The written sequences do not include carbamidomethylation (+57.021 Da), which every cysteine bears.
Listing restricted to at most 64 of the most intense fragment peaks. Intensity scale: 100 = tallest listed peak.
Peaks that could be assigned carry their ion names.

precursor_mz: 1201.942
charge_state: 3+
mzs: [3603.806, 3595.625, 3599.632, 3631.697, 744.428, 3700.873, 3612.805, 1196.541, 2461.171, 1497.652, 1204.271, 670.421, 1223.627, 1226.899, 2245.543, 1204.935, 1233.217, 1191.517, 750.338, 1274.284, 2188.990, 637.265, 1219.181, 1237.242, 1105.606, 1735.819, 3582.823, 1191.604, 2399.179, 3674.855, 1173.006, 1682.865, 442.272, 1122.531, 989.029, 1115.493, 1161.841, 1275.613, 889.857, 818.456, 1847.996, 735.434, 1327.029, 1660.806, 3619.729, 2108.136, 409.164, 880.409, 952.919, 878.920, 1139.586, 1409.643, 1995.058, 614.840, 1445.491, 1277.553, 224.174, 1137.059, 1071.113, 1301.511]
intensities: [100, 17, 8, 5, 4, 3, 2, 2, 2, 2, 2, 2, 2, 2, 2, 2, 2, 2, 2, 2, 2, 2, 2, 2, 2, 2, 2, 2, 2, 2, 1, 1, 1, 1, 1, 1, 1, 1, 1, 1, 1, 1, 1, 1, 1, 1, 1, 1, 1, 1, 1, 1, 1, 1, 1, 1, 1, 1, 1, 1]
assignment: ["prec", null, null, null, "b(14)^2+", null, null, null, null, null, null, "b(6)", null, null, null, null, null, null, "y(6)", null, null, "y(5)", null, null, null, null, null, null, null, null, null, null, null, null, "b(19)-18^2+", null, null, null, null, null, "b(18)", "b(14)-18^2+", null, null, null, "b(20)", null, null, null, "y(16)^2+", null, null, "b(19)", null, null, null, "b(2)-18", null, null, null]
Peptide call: LKPAFIKPYGTVTAAN[Deamidated]SSFLTDGASAMLIMSEDR
Certainty: toss-up
Observed mass: 3602.804 Da

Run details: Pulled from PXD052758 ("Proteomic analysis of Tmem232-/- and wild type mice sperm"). Origin (species): Mus musculus. The sample: material: sperm from caudal epididymis; time: 8 weeks old; multiplexed genotypes: Tmem232 knockout and wild type. Digestion protease: trypsin. Instrument of acquisition: timsTOF Pro. The software merged each recognised isotope cluster into one peak at charge 1.